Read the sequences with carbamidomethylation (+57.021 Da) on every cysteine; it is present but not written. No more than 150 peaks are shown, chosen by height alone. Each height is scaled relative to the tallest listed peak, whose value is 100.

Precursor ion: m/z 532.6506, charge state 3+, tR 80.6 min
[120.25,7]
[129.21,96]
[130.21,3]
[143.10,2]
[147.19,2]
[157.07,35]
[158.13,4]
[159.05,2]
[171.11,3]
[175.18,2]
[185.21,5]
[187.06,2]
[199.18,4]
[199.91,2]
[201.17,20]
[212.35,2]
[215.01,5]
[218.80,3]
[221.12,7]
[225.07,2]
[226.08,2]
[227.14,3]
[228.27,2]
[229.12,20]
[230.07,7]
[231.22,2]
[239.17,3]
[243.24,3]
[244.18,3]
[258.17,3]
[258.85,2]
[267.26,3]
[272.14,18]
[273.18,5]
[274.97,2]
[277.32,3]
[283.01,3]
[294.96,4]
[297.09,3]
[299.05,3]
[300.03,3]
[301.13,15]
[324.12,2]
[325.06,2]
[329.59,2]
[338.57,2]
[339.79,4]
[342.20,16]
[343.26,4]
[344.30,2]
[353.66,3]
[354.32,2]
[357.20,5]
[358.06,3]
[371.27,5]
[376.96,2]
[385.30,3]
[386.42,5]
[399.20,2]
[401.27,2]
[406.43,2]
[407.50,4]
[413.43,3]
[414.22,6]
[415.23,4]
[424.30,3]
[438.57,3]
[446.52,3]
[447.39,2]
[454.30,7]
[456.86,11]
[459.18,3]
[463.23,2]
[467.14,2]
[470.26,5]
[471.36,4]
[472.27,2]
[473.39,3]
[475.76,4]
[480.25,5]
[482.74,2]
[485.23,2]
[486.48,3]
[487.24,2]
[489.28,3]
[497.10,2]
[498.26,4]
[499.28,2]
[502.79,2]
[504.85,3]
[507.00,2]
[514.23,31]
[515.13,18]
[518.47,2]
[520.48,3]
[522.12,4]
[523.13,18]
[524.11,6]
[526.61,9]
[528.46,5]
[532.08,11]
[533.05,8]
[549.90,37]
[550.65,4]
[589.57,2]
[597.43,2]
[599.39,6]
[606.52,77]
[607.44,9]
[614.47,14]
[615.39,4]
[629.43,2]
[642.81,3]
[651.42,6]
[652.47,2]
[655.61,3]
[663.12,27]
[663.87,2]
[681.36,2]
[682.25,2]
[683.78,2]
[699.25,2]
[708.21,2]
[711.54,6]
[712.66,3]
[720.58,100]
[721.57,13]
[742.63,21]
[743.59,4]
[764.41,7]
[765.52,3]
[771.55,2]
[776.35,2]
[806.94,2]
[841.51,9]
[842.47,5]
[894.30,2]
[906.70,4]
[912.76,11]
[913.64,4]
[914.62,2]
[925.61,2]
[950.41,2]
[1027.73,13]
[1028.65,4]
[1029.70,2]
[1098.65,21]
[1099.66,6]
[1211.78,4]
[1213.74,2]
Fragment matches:
ion	m/z
y(1) +K	147.19
y(3) +GP	301.13
y(4) +L	414.22
y(6) +VT	614.47
y(7) +K	742.63
y(8) +V	841.51
y(9) +A	912.76
y(9)++	456.86
y(10) +D	1027.73
y(10)++	514.23
y(11) +A	1098.65
y(11)++	549.90
y(12) +L	1211.78
y(12)++	606.52
y(13)++ +I	663.12
y(14)++ +D	720.58
b(2) +GV	157.07
b(3) +D	272.14
b(4) +I	385.30
a(2) or y(1)-H2O	129.21
precursor-H2O+++	526.61
y(6) isotope	615.39
y(7) isotope	743.59
y(8) isotope	842.47
y(9) isotope	913.64
y(10) isotope	1028.65
y(11) isotope	1099.66
Peptide call: GVDILADAVKVTLGPK (99%)
Elemental formula: C72H126N18O22
Calculated mass: 1594.9294 Da
Precursor error: +0.4 ppm
Share of listed intensity explained: 55%
Order not fixed by the main ion series: G1-V2, V11-T12, G14-P15

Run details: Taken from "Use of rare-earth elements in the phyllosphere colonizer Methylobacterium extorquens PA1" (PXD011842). The sample was sourced from Methylorubrum extorquens PA1. Sample conditions: strain: PA1; material: bacterial cells; setting: in planta (Arabidopsis thaliana phyllosphere). The proteins underwent trypsin digestion. Data were collected with HCD fragmentation on Orbitrap Fusion. Low-resolution MS/MS; allow 0.5 m/z on fragment masses.